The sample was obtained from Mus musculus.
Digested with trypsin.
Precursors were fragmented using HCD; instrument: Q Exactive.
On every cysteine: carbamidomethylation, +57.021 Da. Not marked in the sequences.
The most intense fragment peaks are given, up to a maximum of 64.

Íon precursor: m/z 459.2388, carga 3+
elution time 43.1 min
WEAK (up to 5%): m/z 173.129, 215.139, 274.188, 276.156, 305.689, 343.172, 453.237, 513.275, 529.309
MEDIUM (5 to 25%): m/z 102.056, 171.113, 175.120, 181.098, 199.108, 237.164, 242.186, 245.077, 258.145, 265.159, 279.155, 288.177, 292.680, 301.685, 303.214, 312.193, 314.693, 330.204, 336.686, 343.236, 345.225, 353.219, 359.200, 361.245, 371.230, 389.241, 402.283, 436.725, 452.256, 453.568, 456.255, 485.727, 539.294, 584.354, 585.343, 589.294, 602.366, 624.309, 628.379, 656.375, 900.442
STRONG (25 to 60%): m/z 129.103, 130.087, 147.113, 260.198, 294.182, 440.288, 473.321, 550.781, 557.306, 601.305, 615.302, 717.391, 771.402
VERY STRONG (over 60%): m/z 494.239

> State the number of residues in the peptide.
It contains 11 residues.

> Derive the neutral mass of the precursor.
That works out to 1374.695 Da: (m/z − 1.00728) × 3.

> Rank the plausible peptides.
RLMRDAEDLQ(+0.98)K
Certainty: confident, 99%

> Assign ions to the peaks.
494.24 b(8) 2+
615.30 b(10) 2+
147.11 y(1)
129.10 y(1)-H2O
130.09 y(1)-NH3
550.78 b(9) 2+
601.31 y(10)-H2O 2+
371.23 y(3)-H2O
102.06 imm E
485.73 b(8)-NH3 2+
336.69 b(5) 2+
436.73 b(7) 2+
389.24 y(3)
258.15 y(2)-H2O
453.57 precursor-NH3 3+
276.16 y(2)
343.17 internal RDA
453.24 precursor-H2O 3+

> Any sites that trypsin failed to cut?
Cleavage did not occur after R1 and R4; the total is 2.

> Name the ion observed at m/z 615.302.
The signal at m/z 615.302 corresponds to b(10) 2+, namely the first 10 residues (RLMRDAEDLQ), charge 2+.

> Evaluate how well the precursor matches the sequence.
Theory gives m/z 459.2381; the error is then +1.5 ppm.